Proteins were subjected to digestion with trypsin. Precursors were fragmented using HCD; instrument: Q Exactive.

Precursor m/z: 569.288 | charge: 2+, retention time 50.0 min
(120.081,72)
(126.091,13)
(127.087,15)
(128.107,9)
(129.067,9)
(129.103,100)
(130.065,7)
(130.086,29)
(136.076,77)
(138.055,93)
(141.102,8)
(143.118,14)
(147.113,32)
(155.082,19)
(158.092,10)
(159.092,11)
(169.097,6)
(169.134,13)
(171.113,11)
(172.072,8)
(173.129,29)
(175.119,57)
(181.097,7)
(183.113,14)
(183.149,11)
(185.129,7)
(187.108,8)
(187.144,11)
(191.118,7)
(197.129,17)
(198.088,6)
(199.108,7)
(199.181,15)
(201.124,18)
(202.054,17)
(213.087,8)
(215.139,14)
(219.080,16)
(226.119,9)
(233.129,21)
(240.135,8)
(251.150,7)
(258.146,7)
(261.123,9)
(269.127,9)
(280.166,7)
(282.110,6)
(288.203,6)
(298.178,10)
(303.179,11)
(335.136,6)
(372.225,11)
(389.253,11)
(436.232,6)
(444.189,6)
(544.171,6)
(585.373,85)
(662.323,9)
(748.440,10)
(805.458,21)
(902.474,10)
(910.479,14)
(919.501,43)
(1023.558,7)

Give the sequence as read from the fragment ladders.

The precursor sits at m/z 569.288 with charge 2+, so the neutral mass is 1136.561 Da.

y ladder, read from the C-terminal end, beginning with water plus a proton (19.018):
y1 175.119: +156.101 = R
y2 288.203: +113.084 = L/I
y3 389.253: +101.050 = T
y5 585.373: +196.120 = maybe P + V; order not shown
y6 748.440: +163.067 = Y
y7 805.458: +57.018 = G
y8 919.501: +114.043 = N
Between the last y ion and the whole peptide (MH+): 218.07 = maybe A + M(+15.99), or M + S; order not shown

Partial sequence: <218.07>NGY<196.120>TLR. Mass does not tell L from I, so L stands for either.

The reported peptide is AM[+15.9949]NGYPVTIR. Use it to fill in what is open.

The gap of 218.07 is AM[+15.9949], calculated 218.073.
The gap of 196.120 is PV, calculated 196.121.
Its calculated mass is 1136.565 Da, and the precursor gives 1136.561.

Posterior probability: 99%
Peak assignments: 175.119 [y1], 288.203 [y2], 389.253 [y3], 585.373 [y5], 748.440 [y6], 805.458 [y7], 919.501 [y8], 219.080 [b2], 158.092 [y1-17], 372.225 [y3-17], 902.474 [y8-17], 155.082 [b2-64], 269.127 [b3-64], 280.166 [int(PVT-18)], 298.178 [int(PVT)], 335.136 [int(NGY)], 136.076 [immonium Y]